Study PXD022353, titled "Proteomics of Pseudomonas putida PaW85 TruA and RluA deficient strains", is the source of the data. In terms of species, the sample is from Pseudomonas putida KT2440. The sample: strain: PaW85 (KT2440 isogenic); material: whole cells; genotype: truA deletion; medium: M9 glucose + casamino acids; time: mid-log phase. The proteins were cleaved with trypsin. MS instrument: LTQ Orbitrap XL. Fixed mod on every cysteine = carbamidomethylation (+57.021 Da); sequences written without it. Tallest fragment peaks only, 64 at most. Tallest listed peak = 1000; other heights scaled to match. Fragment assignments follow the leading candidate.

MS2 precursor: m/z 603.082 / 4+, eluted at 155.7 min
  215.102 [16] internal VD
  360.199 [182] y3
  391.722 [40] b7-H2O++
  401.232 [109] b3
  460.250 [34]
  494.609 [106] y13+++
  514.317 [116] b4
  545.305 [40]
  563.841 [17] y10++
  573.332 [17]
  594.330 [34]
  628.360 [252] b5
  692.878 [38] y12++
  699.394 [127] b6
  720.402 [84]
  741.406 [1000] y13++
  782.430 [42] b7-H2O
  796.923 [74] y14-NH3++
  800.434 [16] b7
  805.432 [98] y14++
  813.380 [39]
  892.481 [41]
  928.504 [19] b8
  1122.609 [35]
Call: RMLINATQPEELRVALVDGQR
Chance of being right: 90%
Mods: none
Chemical formula: C102H177N33O32S
Theoretical neutral mass: 2408.2958 Da
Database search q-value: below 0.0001
Source protein: Ribonuclease E (rne, Q88LM4)
Protein positions: 3-23
Species: Pseudomonas putida
Observed mass: 2408.299 Da